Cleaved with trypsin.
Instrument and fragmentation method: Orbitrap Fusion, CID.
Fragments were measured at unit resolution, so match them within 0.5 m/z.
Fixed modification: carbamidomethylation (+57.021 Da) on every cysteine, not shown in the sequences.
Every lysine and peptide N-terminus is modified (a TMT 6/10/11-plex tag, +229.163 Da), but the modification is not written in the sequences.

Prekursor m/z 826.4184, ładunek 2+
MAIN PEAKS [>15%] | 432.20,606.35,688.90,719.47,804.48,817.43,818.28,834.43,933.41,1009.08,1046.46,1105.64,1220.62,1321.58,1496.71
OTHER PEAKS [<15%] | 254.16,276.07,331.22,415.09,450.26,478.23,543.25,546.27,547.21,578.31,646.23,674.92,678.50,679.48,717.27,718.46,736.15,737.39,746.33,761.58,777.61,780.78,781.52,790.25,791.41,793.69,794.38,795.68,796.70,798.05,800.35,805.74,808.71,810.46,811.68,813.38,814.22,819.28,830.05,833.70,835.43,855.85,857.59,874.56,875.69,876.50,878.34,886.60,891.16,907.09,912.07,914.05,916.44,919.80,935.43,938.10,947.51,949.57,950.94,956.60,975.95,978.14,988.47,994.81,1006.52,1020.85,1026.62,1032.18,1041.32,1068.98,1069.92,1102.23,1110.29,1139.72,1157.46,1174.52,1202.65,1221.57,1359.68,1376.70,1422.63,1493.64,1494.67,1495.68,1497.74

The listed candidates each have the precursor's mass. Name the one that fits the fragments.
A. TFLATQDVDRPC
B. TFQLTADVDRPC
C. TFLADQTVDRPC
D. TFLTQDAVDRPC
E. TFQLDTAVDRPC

Candidate E: TFQLDTAVDRPC. Count the b and y ions that match: 16 for A, 20 for B, 16 for C, 16 for D and 22 for E.

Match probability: 0.99
Fragment assignments:
mz,ion
276.07,y2
331.22,b1
415.09,y3-NH3
432.20,y3
450.26,a2
478.23,b2
547.21,y4
578.31,a3
606.35,b3
646.23,y5
688.90,b10^2+
717.27,y6
718.46,y6 isotope
719.47,b4
737.39,b11^2+
800.35,y7-H2O
817.43,precursor-H2O^2+
818.28,y7
819.28,y7 isotope
834.43,b5
835.43,b5 isotope
916.44,y8-NH3
933.41,y8
935.43,b6
988.47,b7-H2O
1006.52,b7
1046.46,y9
1105.64,b8
1157.46,y10-NH3
1174.52,y10
1202.65,b9-H2O
1220.62,b9
1221.57,b9 isotope
1321.58,y11
1359.68,b10-NH3
1376.70,b10